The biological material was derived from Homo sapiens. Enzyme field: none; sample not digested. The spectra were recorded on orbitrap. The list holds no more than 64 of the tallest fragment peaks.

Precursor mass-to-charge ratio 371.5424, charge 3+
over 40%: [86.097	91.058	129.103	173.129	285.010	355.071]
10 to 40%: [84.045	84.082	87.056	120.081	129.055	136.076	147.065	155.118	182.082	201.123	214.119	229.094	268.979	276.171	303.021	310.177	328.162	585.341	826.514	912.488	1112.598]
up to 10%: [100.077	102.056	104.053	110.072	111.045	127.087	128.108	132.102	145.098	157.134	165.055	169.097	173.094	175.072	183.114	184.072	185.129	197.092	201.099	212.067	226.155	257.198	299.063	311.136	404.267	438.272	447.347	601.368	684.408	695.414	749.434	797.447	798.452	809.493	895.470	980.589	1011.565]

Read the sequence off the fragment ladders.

The 3+ precursor at m/z 371.5424 corresponds to a neutral mass of 1111.605 Da.

In the y series, reading runs from the C-terminus and begins at water plus a proton (19.018):
y1 182.082: +163.064 = Y
y2 310.177: +128.095 = K
y3 438.272: +128.095 = K
y4 585.341: +147.069 = F
y5 684.408: +99.067 = V
y6 798.452: +114.044 = N
y7 912.488: +114.036 = N
y8 1011.565: +99.077 = V
Spacing between the final y ion and MH+: 101.05 = T

Match = TVNNVFKKY, mass (calc.) = 1111.603 Da.

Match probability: 0.99
Fragment assignments: 84.08 -> imm(K-17); 87.06 -> imm(N); 120.08 -> imm(F); 136.08 -> imm(Y); 173.13 -> a2; 182.08 -> y1; 183.11 -> b2-18; 201.12 -> b2; 310.18 -> y2; 328.16 -> internal VNN; 404.27 -> internal FKK; 438.27 -> y3; 585.34 -> y4; 684.41 -> y5; 798.45 -> y6; 895.47 -> y7-17; 912.49 -> y7; 1011.57 -> y8